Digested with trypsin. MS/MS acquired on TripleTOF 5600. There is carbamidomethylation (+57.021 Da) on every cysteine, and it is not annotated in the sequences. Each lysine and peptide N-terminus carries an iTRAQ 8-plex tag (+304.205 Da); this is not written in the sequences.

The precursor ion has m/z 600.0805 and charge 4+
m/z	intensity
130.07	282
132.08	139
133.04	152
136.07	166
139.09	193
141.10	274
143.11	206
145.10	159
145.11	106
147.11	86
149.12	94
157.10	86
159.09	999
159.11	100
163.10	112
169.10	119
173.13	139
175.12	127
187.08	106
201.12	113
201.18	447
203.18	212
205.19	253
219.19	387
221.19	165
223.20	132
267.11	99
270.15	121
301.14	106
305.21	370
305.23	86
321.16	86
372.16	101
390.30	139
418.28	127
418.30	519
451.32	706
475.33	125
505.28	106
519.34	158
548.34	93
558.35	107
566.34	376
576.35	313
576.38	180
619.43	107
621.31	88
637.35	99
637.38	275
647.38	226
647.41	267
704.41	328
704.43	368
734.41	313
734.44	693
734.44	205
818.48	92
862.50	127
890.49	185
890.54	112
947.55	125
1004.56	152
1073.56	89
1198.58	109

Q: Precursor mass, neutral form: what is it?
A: That works out to 2396.293 Da: (m/z − 1.00728) × 4.

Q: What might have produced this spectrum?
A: LTGAGWGGCTVSIVPADK
Estimated confidence: 99%

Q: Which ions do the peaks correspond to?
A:
* 133.04 = C(cam) immonium
* 159.09 = W immonium
* 372.16 = int. GAGW
* 390.30 = a1
* 418.30 = b1
* 451.32 = y1
* 519.34 = b2
* 548.34 = y2-H2O
* 558.35 = b3-H2O
* 566.34 = y2
* 637.38 = y3
* 647.41 = b4
* 704.43 = b5
* 734.44 = y4
* 890.49 = b6
* 1004.56 = b8